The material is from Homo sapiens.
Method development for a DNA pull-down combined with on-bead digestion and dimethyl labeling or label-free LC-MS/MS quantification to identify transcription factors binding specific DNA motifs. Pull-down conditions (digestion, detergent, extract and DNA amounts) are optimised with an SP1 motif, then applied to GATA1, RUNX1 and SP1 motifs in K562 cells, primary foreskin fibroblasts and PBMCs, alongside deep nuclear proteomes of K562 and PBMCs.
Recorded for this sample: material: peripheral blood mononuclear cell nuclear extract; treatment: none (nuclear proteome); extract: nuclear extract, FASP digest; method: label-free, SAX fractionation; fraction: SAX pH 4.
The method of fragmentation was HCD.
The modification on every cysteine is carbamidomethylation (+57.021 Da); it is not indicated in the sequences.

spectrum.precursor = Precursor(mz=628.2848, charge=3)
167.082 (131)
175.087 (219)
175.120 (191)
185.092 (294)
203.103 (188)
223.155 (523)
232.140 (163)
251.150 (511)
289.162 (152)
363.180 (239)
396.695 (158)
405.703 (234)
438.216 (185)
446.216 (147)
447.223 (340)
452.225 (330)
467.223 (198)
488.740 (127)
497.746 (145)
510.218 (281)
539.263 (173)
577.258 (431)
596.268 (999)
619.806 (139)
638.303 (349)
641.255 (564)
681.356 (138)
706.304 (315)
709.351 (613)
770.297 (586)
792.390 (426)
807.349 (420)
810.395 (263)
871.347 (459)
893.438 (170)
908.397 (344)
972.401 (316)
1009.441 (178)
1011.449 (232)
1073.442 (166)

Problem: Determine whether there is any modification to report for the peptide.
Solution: Yep: oxidation on M13.

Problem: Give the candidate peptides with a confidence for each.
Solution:
1) HISEELTTTTEMM[Oxidation]MGR [90%]
2) HISEELTTTTEMMM[Oxidation]GR [5%]

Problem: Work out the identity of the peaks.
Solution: {"175.120": "y1+", "232.140": "y2+", "363.180": "y3+", "510.218": "y4+", "641.255": "y5+", "770.297": "y6+", "871.347": "y7+", "972.401": "y8+", "1073.442": "y9+", "251.150": "b2+", "467.223": "b4+", "596.268": "b5+", "709.351": "b6+", "810.395": "b7+", "405.703": "b7++", "446.216": "y4-CH4SO+", "577.258": "y5-CH4SO+", "706.304": "y6-CH4SO+", "807.349": "y7-CH4SO+", "908.397": "y8-CH4SO+", "1009.441": "y9-CH4SO+", "792.390": "b7-H2O+", "396.695": "b7-H2O++", "893.438": "b8-H2O+", "447.223": "b8-H2O++", "497.746": "b9-H2O++", "223.155": "a2+", "681.356": "a6+", "185.092": "int TT-H2O", "203.103": "int TT"}

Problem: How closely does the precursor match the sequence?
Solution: The calculated m/z is 628.2830, so the error is +2.9 ppm.

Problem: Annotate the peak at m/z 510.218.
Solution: At m/z 510.218: y4+, corresponding to the last 4 residues (MMGR), charge 1+.